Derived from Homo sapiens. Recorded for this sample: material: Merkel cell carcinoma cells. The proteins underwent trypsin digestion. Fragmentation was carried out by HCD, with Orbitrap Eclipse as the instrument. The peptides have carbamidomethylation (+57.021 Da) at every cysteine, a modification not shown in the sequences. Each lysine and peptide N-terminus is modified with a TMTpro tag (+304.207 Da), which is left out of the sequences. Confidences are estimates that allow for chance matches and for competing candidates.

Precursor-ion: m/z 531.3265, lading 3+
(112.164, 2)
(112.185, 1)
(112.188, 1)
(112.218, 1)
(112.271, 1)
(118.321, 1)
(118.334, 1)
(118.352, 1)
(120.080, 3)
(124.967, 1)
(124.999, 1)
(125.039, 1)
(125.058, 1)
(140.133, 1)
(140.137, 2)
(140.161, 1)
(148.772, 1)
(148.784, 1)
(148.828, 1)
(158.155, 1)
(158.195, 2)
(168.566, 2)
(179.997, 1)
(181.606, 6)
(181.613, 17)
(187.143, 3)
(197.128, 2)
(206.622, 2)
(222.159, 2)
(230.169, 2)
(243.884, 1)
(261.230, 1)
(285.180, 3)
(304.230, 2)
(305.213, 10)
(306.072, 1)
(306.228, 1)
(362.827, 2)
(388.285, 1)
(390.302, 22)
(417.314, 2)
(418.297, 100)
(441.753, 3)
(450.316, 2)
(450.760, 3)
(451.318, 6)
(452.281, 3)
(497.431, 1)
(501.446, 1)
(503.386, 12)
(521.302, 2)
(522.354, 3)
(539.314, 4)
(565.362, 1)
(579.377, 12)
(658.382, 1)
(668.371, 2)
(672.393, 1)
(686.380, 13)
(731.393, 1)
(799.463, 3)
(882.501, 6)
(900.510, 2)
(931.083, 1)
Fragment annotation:
ion	m/z
y1	451.318
y2	522.354
y3	579.377
b1	452.281
b2	539.314
b3	686.380
b4	799.463
b5	900.510
b2-H2O	521.302
b3-H2O	668.371
b5-H2O	882.501
a3	658.382
imm(F)	120.080
whole tag	305.213
Interpretation: FSFITLGAK, almost certain
Calculated mass: 1590.9631 Da
Error: -3.4 ppm
Backbone bonds with an ion: 8 of 8
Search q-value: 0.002
Measured neutral mass: 1590.958 Da